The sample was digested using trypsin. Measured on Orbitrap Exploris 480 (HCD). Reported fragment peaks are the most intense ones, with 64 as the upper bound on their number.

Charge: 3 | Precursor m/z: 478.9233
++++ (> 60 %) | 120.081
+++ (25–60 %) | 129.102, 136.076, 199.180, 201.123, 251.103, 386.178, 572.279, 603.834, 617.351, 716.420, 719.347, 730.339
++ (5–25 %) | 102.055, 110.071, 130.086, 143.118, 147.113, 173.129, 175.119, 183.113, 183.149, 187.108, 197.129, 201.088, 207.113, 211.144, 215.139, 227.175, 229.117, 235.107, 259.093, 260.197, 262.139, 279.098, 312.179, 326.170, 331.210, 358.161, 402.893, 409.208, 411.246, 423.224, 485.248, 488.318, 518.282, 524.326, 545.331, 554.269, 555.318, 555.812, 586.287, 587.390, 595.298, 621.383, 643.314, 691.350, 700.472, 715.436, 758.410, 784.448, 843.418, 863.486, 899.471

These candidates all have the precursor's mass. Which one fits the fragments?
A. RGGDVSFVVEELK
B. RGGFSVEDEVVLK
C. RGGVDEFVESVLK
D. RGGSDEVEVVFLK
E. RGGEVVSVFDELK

(A)
Counting the matched b and y ions gives 10 for A, 2 for B, 4 for C, 2 for D and 4 for E.

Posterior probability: 99%
Peak assignments:
mz,ion
147.113,y1
260.197,y2
518.282,y4
617.351,y5
716.420,y6
863.486,y7
386.178,b4
485.248,b5
572.279,b6
719.347,b7
129.102,y1-H2O
130.086,y1-NH3
554.269,b6-H2O
899.471,b9-H2O
691.350,a7
358.161,internal VEE
102.055,immonium E
120.081,immonium F
Apparently also in the isolation window: EELVSILR, 2+, precursor 479.78. Ions: y1 175.119, b2 259.093, y4 488.318, y5 587.390, y6 700.472, b7 784.448